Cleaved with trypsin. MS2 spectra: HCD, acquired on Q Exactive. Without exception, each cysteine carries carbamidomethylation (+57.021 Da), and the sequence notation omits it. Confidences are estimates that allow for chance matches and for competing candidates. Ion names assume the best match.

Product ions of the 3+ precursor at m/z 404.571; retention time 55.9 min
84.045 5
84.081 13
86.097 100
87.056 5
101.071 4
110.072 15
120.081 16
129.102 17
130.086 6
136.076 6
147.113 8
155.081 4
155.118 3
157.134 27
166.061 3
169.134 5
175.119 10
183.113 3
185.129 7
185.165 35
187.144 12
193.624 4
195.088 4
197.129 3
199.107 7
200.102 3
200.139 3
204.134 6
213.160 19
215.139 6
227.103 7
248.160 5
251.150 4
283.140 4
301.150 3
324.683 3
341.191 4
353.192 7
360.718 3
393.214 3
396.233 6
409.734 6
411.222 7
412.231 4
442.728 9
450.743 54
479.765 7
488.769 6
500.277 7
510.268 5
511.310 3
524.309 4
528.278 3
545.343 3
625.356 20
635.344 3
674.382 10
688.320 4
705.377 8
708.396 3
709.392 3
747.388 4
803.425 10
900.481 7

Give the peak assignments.
86.097: imm L/I, 450.743: y7++, 185.165: a2, 213.160: b2, 84.081: imm K-NH3, 674.382: y5, 175.119: y1, 803.425: y6, 500.277: y8++, 227.103: internal-PE, 900.481: y7, 199.107: internal-PE-CO, 84.045: imm E-H2O, 169.134: internal-VP-CO, 545.343: y4, 200.139: y3-NH3++, 393.214: y6-H2O++, 197.129: internal-VP

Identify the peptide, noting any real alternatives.
VLVPEEELKR
Confidence: confident
Could also be: n/a

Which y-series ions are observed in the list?
y1, y4, y5, y6, y7 and y8.